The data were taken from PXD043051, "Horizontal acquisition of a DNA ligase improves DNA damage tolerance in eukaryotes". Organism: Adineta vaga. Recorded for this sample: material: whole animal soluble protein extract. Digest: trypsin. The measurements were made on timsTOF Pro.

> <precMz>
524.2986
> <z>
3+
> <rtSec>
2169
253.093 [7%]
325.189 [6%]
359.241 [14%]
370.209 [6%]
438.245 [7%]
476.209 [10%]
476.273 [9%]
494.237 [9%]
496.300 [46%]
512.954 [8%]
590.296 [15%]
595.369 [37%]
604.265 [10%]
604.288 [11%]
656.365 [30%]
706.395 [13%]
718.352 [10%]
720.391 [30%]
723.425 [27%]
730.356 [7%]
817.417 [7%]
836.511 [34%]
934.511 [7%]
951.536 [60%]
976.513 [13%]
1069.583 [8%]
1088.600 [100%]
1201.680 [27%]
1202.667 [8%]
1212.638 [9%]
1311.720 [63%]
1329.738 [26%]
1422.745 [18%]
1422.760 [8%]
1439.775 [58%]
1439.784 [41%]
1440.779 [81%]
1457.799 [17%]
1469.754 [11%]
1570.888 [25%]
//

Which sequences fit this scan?
* IQQIHDLQVHLAR 99%

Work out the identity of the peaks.
ion	m/z
int HD	253.093
y3	359.241
b3	370.209
y8²⁺	476.273
int QIHD	494.237
y4	496.300
y5	595.369
y11-H2O²⁺	656.365
y6-NH3	706.395
b6-NH3	718.352
y12-H2O²⁺	720.391
y6	723.425
y7	836.511
y8-NH3	934.511
y8	951.536
b8	976.513
y9	1088.600
y10	1201.680
y11-H2O	1311.720
y11	1329.738
y12-H2O	1439.784
y12-NH3	1440.779
y12	1457.799
parent	1570.888

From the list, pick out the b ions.
b3 and b8.

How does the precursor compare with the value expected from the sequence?
The calculated m/z is 524.2986, so the error is 0.0 ppm.

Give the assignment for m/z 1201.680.
For m/z 1201.680, the assignment is y10: the last 10 residues (IHDLQVHLAR), charge 1+.